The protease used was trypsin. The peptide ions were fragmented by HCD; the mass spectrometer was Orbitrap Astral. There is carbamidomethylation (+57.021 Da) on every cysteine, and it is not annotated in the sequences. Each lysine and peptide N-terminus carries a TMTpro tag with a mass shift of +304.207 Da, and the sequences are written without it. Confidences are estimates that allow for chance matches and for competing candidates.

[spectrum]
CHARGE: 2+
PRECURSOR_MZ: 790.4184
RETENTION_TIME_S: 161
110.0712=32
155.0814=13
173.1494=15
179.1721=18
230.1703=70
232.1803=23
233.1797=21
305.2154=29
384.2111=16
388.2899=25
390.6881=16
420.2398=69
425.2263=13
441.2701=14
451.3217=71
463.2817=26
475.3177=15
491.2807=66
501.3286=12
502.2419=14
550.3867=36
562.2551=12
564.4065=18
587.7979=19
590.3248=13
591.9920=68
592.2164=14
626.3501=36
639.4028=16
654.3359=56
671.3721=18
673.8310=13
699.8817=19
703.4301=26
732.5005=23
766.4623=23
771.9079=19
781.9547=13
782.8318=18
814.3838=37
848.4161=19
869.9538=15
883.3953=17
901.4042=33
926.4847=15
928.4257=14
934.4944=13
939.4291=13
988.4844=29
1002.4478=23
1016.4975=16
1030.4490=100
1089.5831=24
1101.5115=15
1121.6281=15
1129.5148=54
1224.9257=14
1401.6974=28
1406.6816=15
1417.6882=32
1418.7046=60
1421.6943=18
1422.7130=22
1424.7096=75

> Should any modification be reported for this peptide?
The answer is no.

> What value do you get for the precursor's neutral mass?
The m/z less the proton mass (1.00728), all multiplied by 2, is 1578.822 Da.

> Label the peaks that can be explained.
451.3217 -> y1; 550.3867 -> y2; 766.4623 -> y4; 926.4847 -> y5; 420.2398 -> b1; 491.2807 -> b2; 654.3359 -> b3; 814.3838 -> b4; 901.4042 -> b5; 1030.4490 -> b6; 1129.5148 -> b7; 883.3953 -> b5-H2O; 463.2817 -> a2; 626.3501 -> a3; 1002.4478 -> a6; 305.2154 -> intact tag

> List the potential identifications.
DAYCSEVK - 99%

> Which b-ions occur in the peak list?
b1, b2, b3, b4, b5, b6 and b7.